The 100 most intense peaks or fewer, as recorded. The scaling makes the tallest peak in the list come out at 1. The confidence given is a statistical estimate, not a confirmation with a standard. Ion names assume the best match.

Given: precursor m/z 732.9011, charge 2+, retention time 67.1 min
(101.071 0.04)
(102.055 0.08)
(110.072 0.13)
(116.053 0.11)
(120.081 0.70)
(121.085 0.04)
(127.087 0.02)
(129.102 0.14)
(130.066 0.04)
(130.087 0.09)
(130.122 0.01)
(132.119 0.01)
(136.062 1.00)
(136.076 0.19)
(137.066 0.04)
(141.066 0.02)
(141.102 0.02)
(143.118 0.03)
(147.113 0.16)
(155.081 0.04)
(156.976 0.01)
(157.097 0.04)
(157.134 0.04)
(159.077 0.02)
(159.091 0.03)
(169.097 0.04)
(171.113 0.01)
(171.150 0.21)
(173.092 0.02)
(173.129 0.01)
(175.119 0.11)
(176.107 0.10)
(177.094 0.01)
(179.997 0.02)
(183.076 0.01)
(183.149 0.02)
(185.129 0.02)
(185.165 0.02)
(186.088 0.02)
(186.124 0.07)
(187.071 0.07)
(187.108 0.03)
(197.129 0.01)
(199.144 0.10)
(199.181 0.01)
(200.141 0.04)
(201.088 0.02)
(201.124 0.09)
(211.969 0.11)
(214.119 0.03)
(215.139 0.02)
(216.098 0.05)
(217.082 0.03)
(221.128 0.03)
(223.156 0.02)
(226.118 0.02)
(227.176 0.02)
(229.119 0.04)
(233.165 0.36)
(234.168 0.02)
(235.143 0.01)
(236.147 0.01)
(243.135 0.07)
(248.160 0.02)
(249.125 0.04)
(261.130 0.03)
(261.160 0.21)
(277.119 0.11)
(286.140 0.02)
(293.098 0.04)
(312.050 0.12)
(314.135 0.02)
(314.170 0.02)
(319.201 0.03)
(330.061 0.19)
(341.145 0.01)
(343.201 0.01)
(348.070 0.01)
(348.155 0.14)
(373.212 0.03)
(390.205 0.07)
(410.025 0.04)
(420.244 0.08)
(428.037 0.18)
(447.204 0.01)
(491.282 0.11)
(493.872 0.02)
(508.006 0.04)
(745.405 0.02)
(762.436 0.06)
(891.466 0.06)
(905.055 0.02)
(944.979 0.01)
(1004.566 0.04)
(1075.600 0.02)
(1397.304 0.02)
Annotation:
mz,ion
147.113,y(1) +K
248.160,y(2) +T
319.201,y(3) +A
420.244,y(4) +T
491.282,y(5) +A
762.436,y(8) +SAL
1004.566,y(10) +LE
1075.600,y(11) +A
261.160,b(2) +IF
390.205,b(3) +E
129.102,y(1)-H2O
130.087,y(1)-NH3
745.405,y(8)-NH3
373.212,y(8)-NH3++
233.165,a(2)
314.170,EAL internal
343.201,SALA internal
348.155,FEA internal
102.055,imm. E
120.081,imm. F
121.085,imm. F isotope
234.168,a(2) isotope
Peptide matches: {"IFEALESALATATK": "firm, 99%"}
Modifications: none
Explained intensity: 36%
Cleavages seen: 9 of 13
Measured neutral mass: 1463.788 Da

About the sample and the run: Cleaved with trypsin.